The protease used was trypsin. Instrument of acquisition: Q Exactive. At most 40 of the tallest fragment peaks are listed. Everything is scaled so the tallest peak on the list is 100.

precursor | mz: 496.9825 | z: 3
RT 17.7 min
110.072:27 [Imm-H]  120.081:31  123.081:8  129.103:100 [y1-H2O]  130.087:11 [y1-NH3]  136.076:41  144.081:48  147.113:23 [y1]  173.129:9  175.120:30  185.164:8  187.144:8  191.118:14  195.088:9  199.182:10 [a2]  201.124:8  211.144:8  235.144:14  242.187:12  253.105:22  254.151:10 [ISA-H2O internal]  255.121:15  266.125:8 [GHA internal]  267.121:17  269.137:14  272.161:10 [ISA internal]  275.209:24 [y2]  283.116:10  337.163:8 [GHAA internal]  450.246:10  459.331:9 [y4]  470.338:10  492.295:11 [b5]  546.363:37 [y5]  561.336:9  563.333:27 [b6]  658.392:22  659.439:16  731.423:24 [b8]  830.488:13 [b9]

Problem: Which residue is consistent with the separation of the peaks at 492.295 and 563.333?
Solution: A difference of 71.038 is observed; it matches alanine (A), residue mass 71.037.

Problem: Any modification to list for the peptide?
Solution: No reportable modification.

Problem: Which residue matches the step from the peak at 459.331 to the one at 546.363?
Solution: The gap equals 87.032 and corresponds to serine (S), which has a residue mass of 87.032.

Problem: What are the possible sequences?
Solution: ILGHAAPAVISAIKK [almost certain]

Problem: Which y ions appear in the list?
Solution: y1, y2, y4 and y5.

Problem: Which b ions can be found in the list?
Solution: b5, b6, b8 and b9.

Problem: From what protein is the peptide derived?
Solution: Glutamate-1-semialdehyde 2,1-aminomutase (hemL, A0A0K2GJ57), residues 65 to 79.

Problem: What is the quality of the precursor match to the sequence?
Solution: Against the calculated m/z of 496.9802, the error is +4.6 ppm.